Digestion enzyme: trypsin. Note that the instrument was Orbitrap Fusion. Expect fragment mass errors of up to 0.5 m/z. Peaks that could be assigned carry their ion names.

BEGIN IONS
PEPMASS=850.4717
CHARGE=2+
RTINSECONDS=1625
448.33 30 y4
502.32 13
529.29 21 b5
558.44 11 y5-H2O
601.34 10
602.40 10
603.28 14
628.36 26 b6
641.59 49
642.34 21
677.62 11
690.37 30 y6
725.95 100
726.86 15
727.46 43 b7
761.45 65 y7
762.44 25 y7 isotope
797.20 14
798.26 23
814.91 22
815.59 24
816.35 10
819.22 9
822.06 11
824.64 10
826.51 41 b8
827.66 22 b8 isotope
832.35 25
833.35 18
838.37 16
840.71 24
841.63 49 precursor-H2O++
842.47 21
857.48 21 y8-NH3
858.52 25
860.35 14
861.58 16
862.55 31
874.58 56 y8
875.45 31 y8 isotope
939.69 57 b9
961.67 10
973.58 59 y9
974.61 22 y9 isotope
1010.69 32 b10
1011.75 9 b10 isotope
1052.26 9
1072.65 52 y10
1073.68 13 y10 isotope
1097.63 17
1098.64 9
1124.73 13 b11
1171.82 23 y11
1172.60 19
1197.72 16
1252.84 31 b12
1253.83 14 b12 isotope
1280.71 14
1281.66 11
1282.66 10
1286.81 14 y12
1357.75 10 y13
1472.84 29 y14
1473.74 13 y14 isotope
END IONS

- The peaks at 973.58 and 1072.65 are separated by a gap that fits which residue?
  It works out to 99.07, which fits valine (V) (residue mass 99.07).

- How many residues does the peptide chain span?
  The peptide is 16 residues long.

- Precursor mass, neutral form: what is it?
  Subtract 1.00728 from the m/z and multiply the result by 2: 1698.929 Da.

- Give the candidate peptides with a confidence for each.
  VKDADVVVLANQPFGK [confident]

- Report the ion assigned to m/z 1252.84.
  The signal at m/z 1252.84 is annotated b12: the first 12 residues (VKDADVVVLANQ), charge 1+.

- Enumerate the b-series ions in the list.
  b5, b6, b7, b8, b9, b10, b11 and b12.

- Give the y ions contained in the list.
  y4, y6, y7, y8, y9, y10, y11, y12, y13 and y14.